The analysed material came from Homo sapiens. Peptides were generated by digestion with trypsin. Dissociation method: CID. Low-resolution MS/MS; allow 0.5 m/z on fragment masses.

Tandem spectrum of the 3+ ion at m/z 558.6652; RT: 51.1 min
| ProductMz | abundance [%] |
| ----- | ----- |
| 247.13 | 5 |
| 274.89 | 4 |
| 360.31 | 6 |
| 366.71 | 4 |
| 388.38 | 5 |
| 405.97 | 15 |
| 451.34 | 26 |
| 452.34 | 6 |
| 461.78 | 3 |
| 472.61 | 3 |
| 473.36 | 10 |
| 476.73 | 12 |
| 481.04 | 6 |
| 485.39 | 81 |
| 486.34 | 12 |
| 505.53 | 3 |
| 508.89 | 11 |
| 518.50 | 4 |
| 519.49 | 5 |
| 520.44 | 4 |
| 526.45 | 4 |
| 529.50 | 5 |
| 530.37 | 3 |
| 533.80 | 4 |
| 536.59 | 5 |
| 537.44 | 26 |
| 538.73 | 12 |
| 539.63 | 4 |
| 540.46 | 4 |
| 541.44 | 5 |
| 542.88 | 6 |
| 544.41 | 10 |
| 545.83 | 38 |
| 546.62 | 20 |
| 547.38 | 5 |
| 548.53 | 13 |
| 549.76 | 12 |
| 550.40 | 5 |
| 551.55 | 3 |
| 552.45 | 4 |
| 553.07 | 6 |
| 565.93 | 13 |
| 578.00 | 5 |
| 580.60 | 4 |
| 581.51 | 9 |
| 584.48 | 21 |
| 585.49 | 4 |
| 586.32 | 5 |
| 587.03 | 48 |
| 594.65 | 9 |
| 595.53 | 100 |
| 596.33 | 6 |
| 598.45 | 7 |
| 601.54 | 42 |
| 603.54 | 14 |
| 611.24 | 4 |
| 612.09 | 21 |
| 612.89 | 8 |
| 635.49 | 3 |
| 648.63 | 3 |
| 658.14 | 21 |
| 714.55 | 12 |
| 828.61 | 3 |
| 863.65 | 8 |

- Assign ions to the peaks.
    388.38 y4
  485.39 y5 +P
  584.48 y6 +V
  508.89 y7^2 +K(+304.21)
  565.93 y8^2 +N
  601.54 y9^2 +A
  658.14 y10^2 +L
  714.55 y11^2 +L
  247.13 b2 +DM
  360.31 b3 +L
  473.36 b4 +L
  544.41 b5 +A
  545.83 b7^2 +NK(+304.21)
  595.53 b8^2 +V
  486.34 y5+i
  585.49 y6+i

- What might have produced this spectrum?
  DMLLANK(+304.21)VPAAAR
Certainty: 99%

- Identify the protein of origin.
  Putative ribosomal protein uL10-like (RPLP0P6, Q8NHW5), residues 100 to 112 (not unique: other genes encoding it, 1).

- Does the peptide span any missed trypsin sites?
  Yes, 1; the enzyme did not cut after K7.